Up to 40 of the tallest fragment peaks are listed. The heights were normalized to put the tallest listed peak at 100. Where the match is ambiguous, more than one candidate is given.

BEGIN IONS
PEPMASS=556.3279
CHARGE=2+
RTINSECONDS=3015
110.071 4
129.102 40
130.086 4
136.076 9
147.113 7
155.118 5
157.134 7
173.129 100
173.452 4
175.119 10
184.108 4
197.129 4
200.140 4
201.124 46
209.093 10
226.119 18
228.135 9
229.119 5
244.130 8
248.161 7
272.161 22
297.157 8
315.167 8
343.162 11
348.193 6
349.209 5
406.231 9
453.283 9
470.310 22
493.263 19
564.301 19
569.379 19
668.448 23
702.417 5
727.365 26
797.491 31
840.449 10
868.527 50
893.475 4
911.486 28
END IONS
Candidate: DKAEVVPVVR 99%
From protein: ABC transporter, substrate-binding protein (HMPREF0397_1686, D5REQ1)
Residues: 42-51
Taxon: Fusobacterium nucleatum
Residues whose order the peaks leave open: D1-K2, P7-V9
Peak labels: y1 = 175.119; b2-18 = 226.119; b2 = 244.130; b3-18 = 297.157; b3 = 315.167; y4-17 = 453.283; y4 = 470.310; y5 = 569.379; y6 = 668.448; y7 = 797.491; y8 = 868.527
Probably mixed in: TVALYASGTTK, 2+, precursor 556.30. Ions: y1 = 147.113; b2 = 201.124; y2 = 248.161; b3 = 272.161; y3 = 349.209; y4 = 406.231; y5 = 493.263; y6 = 564.301; y7 = 727.365; y8 = 840.449; y9 = 911.486

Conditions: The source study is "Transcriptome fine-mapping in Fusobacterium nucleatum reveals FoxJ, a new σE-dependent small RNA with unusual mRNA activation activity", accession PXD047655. Origin (species): Fusobacterium nucleatum subsp. nucleatum ATCC 23726. Conditions of this sample: strain: ATCC 23726; material: cells; genome: NZ_CP028109.1. Protease for the digest: trypsin. Spectra from Orbitrap Fusion, fragmentation method HCD.